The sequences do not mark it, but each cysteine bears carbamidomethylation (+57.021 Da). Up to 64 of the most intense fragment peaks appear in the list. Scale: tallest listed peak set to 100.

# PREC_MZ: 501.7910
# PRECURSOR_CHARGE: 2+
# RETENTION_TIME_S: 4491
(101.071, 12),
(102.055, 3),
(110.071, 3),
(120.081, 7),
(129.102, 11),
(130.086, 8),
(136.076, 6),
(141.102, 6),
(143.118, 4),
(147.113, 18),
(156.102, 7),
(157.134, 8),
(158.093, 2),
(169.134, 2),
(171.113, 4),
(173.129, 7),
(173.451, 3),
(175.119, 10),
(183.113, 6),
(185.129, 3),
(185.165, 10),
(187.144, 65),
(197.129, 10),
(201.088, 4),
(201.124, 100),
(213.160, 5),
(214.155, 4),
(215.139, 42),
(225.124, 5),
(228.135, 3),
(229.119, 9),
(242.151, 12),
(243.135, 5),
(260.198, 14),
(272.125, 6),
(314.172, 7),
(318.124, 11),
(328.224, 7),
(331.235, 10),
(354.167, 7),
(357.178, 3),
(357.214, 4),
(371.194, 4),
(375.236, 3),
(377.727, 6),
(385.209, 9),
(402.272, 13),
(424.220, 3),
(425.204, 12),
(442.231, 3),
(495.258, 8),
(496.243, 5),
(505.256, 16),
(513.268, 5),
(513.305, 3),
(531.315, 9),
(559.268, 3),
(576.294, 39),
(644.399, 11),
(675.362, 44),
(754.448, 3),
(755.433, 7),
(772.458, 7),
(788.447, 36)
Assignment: TLIVAGLCR (confidence 99%)
Modified residues: only the fixed ones | Share of listed intensity explained: 42% | Bonds covered: 5 of 8 | Observed mass: 1001.567 Da | Stretches of unproven order: T1-L2, G6-C8
Marked peaks:
- a2, 187.144
- y6, 675.362
- b2, 215.139
- y5, 576.294
- y7, 788.447
- y4, 505.256
- internal AGL, 242.151
- y2-NH3, 318.124
- y1, 175.119
- b2-H2O, 197.129
- b3, 328.224
- internal VAG, 228.135
- y5-NH3, 559.268
- y1-NH3, 158.093
Further peaks fit a co-eluting peptide: DIQLEAAIK/2 at m/z 500.79, with y1 147.113, b2 229.119, y2 260.198, y3 331.235, b3 357.178, y4 402.272, y5 531.315, y6 644.399, y7 772.458

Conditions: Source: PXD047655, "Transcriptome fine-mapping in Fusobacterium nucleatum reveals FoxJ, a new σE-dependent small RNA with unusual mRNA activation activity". Organism: Fusobacterium nucleatum subsp. nucleatum ATCC 23726. Conditions of this sample: strain: ATCC 23726; material: cells; genome: NZ_CP028109.1. Digest: trypsin. Data were collected with HCD fragmentation on Orbitrap Fusion.